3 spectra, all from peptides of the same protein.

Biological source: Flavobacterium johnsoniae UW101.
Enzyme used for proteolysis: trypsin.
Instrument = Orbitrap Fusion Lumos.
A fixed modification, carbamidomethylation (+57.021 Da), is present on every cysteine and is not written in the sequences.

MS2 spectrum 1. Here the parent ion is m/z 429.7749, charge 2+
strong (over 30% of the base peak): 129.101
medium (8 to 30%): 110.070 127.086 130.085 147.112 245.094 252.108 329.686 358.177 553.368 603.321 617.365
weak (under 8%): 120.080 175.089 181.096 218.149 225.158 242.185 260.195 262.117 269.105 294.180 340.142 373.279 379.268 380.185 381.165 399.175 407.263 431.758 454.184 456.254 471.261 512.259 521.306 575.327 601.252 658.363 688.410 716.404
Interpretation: LKPM(+15.99)ILK
Conf.: firm, 99%
Assignments:
* 129.101 = y1-H2O
* 130.085 = y1-NH3
* 147.112 = y1
* 225.158 = b2-NH3
* 242.185 = b2
* 260.195 = y2
* 373.279 = y3
* 553.368 = y5-CH4SO
* 617.365 = y5

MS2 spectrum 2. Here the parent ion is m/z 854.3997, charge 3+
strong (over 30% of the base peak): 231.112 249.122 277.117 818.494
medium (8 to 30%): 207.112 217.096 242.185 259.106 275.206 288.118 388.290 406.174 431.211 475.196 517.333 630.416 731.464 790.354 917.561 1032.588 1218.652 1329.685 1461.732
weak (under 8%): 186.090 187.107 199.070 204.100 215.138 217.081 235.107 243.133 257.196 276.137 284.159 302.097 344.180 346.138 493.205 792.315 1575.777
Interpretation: EFFSEAM(+15.99)KNDQGEDVSTLEIKK
Conf.: firm, 99%
Assignments:
* 187.107 = internal-VS
* 199.070 = internal-SE-H2O
* 207.112 = internal-FS-CO
* 215.138 = internal-TL
* 217.081 = internal-SE
* 217.096 = internal-FS-H2O
* 235.107 = internal-FS
* 242.185 = internal-IK
* 243.133 = internal-LE
* 249.122 = a2
* 257.196 = y2-H2O
* 259.106 = b2-H2O
* 275.206 = y2
* 276.137 = internal-M(+15.99)K
* 277.117 = b2
* 288.118 = internal-SEA
* 302.097 = internal-GED
* 344.180 = internal-TLE
* 388.290 = y3
* 406.174 = b3-H2O
* 431.211 = internal-STLE
* 493.205 = b4-H2O
* 517.333 = y4
* 630.416 = y5
* 731.464 = y6
* 818.494 = y7
* 917.561 = y8
* 1032.588 = y9
* 1218.652 = y11
* 1329.685 = y12-NH3
* 1461.732 = y13
* 1575.777 = y14

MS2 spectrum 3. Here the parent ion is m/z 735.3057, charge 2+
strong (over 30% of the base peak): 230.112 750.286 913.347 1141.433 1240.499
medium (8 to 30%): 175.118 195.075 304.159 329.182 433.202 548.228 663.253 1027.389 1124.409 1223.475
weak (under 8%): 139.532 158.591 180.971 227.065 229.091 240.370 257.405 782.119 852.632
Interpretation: TQVNNYSDDEER
Conf.: firm, 99%
Assignments:
* 175.118 = y1
* 229.091 = internal-NN
* 230.112 = b2
* 304.159 = y2
* 329.182 = b3
* 433.202 = y3
* 548.228 = y4
* 663.253 = y5
* 750.286 = y6
* 913.347 = y7
* 1027.389 = y8
* 1124.409 = y9-NH3
* 1141.433 = y9
* 1223.475 = y10-NH3
* 1240.499 = y10

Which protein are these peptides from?
RNA polymerase, sigma 54 subunit, RpoN (Fjoh_0584, A5FME7).

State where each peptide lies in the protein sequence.
TQVNNYSDDEER (96-107), LKPMILK (372-378), EFFSEAMKNDQGEDVSTLEIKK (411-432).

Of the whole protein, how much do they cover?
The peptides cover 41 of the 486 residues, i.e. 8%.